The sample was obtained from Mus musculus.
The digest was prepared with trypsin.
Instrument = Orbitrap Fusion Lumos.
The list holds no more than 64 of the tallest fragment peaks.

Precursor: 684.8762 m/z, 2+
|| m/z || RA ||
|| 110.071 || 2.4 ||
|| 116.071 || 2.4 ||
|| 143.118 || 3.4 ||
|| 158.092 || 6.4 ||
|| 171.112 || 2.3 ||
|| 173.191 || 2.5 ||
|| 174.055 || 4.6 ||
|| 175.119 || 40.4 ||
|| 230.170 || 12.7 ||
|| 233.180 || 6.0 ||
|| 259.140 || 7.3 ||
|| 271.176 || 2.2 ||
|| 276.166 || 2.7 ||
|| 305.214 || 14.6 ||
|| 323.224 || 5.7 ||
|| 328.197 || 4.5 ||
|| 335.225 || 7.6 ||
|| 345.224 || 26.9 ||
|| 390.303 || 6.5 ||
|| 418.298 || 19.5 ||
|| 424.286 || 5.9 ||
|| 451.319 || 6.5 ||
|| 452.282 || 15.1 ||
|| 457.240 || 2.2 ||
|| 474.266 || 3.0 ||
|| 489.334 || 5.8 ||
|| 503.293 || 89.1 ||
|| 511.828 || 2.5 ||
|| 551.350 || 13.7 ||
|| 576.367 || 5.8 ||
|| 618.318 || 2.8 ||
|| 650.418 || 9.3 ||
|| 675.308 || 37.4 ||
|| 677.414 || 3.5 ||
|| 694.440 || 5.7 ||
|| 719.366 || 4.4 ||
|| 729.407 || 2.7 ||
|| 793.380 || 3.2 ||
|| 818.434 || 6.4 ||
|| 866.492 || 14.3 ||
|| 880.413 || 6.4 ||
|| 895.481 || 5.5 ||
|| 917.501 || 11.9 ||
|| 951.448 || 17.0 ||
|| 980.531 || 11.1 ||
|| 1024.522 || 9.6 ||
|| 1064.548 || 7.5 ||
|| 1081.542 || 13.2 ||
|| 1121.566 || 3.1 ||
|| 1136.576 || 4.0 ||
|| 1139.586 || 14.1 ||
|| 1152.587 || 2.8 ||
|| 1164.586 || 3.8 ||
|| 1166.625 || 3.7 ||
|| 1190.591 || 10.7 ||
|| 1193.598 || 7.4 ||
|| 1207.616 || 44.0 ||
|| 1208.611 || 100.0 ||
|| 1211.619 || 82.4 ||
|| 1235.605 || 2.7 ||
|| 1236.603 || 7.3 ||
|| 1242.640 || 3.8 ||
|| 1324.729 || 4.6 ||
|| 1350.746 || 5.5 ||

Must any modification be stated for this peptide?
Yes, specifically a TMTpro tag on the N-terminus.

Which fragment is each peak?
| m/z | ion |
|---|---|
| 175.12 | y(1) +R |
| 503.29 | y(4) +QSI |
| 618.32 | y(5) +D |
| 880.41 | y(7) +DF |
| 951.45 | y(8) +A |
| 418.30 | b(1) +(tmtpro)-L |
| 489.33 | b(2) +A |
| 1081.54 | b(7) |
| 158.09 | y(1)-NH3 |
| 271.18 | y(2)-NH3 |
| 390.30 | a(1) |
| 576.37 | a(3) |
| 305.21 | whole tag |

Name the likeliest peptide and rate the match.
1. (tmtpro)-LADFDQSIR - 95%

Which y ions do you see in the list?
y1, y4, y5, y7 and y8.

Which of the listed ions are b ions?
b1, b2 and b7.

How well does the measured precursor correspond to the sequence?
The theoretical m/z is 684.8758, which gives an error of +0.6 ppm.